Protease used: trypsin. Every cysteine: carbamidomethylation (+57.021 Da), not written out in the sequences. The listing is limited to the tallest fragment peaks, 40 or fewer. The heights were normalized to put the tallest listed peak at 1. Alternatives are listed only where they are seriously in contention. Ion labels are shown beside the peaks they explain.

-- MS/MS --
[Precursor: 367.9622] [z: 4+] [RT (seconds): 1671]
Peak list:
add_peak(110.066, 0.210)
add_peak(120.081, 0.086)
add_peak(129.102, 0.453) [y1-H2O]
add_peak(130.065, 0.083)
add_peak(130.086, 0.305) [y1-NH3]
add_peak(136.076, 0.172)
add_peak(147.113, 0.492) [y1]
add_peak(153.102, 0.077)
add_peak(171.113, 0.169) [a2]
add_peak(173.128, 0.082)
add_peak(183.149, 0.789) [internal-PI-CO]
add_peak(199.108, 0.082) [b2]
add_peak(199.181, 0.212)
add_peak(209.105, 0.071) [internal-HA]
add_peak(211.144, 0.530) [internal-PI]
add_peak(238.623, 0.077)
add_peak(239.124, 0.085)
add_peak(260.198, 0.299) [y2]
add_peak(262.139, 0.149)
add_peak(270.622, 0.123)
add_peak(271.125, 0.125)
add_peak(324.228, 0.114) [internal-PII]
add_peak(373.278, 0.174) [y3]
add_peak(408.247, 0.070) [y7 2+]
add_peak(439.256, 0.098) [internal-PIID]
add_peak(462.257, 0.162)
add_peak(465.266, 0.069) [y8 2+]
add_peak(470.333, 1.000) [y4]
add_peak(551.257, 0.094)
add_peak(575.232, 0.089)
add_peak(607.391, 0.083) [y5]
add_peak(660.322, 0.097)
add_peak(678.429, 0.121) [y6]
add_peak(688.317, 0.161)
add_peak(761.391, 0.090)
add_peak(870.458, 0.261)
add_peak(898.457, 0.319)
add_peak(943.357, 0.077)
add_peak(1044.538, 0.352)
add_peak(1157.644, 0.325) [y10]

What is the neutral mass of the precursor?
The calculation (m/z − 1.00728) × 4 returns 1467.820 Da.

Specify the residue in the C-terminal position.
Lysine (K)

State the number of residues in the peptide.
It has 13 residues.

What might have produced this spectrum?
1. TPIIDNHAHPLLK [almost certain]